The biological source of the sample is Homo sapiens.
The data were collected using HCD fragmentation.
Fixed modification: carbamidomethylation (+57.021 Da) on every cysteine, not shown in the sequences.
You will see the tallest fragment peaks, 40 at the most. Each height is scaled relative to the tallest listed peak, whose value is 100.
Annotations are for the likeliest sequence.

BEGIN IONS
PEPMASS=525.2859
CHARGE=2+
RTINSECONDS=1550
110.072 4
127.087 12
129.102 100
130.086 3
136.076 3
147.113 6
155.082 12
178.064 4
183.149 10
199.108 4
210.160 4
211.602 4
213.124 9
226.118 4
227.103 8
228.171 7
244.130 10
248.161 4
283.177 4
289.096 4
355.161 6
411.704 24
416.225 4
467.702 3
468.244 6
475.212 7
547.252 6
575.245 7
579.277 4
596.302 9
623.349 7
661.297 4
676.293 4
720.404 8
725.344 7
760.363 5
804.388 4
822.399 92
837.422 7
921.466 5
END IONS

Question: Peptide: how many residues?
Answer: Length: 9 residues.

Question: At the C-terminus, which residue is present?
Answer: Lysine, symbol K.

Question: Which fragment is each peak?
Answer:
  129.102 y1-H2O+
  130.086 y1-NH3+
  136.076 Imm-Y
  147.113 y1+
  199.108 internal PE-CO
  210.160 b2-H2O+
  227.103 internal PE
  228.171 b2+
  248.161 y2+
  355.161 internal PEQ
  411.704 y7++
  468.244 y4+
  575.245 internal PEQGY
  579.277 y5-NH3+
  596.302 y5+
  676.293 internal PEQGYT
  725.344 y6+
  804.388 y7-H2O+
  822.399 y7+
  921.466 y8+

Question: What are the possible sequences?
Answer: KVPEQGYTK, 99%

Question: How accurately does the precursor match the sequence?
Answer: The calculated m/z comes out at 525.2849, for an error of +1.8 ppm.